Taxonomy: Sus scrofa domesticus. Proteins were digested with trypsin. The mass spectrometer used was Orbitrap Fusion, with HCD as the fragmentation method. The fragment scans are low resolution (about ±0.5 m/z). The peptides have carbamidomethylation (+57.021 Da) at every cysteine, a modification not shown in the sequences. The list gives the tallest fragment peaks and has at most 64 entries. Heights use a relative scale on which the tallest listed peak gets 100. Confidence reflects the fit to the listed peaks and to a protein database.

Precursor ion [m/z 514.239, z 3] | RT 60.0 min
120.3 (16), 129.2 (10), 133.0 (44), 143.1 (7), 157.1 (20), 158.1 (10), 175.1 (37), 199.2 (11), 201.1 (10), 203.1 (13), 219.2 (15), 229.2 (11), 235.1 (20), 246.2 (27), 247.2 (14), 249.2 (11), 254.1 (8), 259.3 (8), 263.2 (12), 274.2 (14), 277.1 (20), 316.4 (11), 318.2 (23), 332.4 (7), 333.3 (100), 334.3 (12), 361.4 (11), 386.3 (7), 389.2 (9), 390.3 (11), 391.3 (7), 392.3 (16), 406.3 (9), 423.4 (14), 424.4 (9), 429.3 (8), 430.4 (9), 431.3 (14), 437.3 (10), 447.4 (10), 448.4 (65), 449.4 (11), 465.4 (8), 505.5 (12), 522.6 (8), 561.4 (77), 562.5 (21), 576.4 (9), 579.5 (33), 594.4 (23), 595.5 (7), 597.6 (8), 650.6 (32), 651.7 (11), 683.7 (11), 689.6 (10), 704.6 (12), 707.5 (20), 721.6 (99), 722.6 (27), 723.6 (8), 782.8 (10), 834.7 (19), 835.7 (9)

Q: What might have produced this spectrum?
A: SDDFELLCLDGTR (0.99)

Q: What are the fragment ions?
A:
mz,ion
333.3,y3
721.6,y6
561.4,y5
448.4,y4
175.1,y1 or a2
722.6,y6 isotope
318.2,b3
594.4,b5
562.5,y5 isotope
707.5,b6
834.7,y7
120.3,immonium F
431.3,y4-NH3
203.1,b2
361.4,y6^2+
449.4,y4 isotope
447.4,b4-H2O
576.4,b5-H2O
835.7,y7 isotope
430.4,y4-H2O
259.3,y2-NH3
595.5,b5 isotope